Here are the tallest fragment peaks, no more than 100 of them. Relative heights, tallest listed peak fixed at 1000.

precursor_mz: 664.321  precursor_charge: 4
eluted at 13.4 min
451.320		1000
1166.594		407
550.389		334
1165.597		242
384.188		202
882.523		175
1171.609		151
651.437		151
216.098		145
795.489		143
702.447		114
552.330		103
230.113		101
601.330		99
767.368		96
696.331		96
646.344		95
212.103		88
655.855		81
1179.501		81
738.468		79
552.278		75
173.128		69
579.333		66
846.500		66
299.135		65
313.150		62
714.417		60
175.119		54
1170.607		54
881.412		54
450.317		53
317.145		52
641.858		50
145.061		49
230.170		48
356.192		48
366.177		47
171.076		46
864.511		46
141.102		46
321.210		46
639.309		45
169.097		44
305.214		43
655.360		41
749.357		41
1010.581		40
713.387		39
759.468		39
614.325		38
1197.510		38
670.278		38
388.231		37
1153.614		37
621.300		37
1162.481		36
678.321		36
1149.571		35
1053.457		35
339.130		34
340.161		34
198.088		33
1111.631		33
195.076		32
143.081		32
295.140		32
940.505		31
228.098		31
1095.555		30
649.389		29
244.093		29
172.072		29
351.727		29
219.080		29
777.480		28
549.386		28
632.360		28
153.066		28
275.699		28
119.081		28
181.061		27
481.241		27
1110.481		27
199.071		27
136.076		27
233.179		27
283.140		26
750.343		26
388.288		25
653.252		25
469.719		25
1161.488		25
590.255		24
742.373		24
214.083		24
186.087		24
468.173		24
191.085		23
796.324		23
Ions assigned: 141.102: a2 | 145.061: internal SG | 169.097: b2 | 172.072: internal NG | 186.087: internal AN | 191.085: internal SM-CO | 198.088: internal NT-H2O | 212.103: internal PN | 216.098: internal NT | 219.080: internal SM | 230.113: internal QT | 275.699: y2^2 | 283.140: b3 | 295.140: internal PNT-H2O | 299.135: internal SQT-H2O | 305.214: whole tag | 313.150: internal PNT | 317.145: internal SQT | 356.192: a4 | 366.177: b4-H2O | 384.188: b4 | 451.320: y1 | 481.241: b5 | 550.389: y2 | 552.278: b6 | 621.300: b7-H2O | 639.309: b7 | 651.437: y3 | 678.321: b8-H2O | 696.331: b8 | 738.468: y4 | 749.357: b9-H2O | 750.343: b9-NH3 | 767.368: b9 | 777.480: y5-H2O | 795.489: y5 | 864.511: y6-H2O | 881.412: b10 | 882.523: y6 | 1010.581: y7 | 1053.457: b12 | 1110.481: b13 | 1111.631: y8 | 1179.501: b14-H2O | 1197.510: b14
Ranking:
#1 APNTPASGANGDGSMSQTQSGSTVK[+304.2071], 99%
Modified residues: a TMTpro tag on K25
Monoisotopic mass: 2653.2574 Da
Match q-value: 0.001
Source protein: Protease 1 (P15636)
Residues: 287-311
Organism: Achromobacter lyticus
Observed mass: 2653.255 Da

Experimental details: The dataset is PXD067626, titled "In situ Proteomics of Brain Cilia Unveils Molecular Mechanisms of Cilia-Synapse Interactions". The origin of the sample is Mus musculus. Recorded for this sample: extract: streptavidin-enriched biotinylated proteins; fraction: fraction 2. Digest: trypsin. Fragmentation | HCD.